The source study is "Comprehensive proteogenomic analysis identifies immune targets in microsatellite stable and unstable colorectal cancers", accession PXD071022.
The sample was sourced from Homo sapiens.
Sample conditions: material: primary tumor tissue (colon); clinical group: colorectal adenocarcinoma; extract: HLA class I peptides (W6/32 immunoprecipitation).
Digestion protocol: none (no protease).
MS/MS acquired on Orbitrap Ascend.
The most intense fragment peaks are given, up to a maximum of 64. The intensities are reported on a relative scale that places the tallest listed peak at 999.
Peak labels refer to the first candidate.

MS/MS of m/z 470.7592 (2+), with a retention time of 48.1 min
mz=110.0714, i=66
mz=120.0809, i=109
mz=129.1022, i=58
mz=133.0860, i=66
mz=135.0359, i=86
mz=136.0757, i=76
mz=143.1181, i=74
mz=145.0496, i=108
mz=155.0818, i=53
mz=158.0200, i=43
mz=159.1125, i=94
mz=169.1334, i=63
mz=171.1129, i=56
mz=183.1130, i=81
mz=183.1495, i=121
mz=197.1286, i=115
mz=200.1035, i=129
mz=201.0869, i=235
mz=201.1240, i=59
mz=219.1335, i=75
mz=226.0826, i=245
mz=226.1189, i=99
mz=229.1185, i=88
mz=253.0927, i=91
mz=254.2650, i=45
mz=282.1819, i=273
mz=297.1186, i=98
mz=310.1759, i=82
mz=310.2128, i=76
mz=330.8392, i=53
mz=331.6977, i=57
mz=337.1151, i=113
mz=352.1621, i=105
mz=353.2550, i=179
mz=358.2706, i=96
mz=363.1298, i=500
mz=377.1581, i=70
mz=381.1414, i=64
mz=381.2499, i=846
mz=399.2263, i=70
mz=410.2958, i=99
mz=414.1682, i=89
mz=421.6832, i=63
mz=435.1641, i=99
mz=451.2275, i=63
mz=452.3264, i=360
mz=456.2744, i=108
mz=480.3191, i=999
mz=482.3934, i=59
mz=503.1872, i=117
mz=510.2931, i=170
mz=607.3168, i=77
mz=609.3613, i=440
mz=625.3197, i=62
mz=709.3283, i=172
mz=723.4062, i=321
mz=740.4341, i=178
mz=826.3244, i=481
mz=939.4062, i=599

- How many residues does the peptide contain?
  Number of residues: 9.

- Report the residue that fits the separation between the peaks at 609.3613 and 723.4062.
  Difference 114.0449, in line with asparagine (N) (residue mass 114.0429).

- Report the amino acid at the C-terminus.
  That is alanine (A).

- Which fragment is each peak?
  169.1334 a2+, 197.1286 b2+, 200.1035 y2-H2O+, 201.0869 y2-NH3+, 282.1819 int. PLA, 310.2128 b3+, 353.2550 a4+, 381.2499 b4+, 452.3264 a5+, 480.3191 b5+, 510.2931 int. PLAVE, 609.3613 b6+, 723.4062 b7+

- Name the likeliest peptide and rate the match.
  {"VPLAVENQA": 0.99}

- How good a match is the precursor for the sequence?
  m/z calculated: 470.7585. Resulting error: +1.4 ppm.